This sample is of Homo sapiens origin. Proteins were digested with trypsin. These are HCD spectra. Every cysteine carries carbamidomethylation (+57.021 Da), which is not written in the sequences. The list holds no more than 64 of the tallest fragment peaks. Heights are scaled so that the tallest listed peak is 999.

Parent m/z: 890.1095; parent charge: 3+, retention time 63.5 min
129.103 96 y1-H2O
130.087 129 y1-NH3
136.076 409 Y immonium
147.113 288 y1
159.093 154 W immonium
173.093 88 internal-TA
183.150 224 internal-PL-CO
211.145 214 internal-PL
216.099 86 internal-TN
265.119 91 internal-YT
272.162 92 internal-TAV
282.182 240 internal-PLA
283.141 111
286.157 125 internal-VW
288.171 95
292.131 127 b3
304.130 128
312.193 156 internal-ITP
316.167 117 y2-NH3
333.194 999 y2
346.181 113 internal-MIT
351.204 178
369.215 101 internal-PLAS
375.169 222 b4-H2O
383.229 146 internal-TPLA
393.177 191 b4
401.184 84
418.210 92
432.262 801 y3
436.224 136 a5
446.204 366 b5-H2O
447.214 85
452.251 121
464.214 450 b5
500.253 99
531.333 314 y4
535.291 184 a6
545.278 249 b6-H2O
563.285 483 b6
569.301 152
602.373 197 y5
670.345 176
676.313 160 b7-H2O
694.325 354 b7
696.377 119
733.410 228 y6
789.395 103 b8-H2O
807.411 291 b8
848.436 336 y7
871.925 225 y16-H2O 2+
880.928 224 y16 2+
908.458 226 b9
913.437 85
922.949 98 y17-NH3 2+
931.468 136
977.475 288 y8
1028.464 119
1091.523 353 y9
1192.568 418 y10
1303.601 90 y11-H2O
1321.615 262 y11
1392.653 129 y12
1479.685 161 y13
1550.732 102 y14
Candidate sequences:
1. AGYTAVMITPLASAETNEDMAVVWK (0.99)
Modified residues: none
Molecular formula: C118H186N28O38S2
Precursor error: +5.3 ppm
Protein: KN motif and ankyrin repeat domain-containing protein 4 (KANK4, Q5T7N3)
Protein's organism: Homo sapiens
Measured neutral mass: 2667.307 Da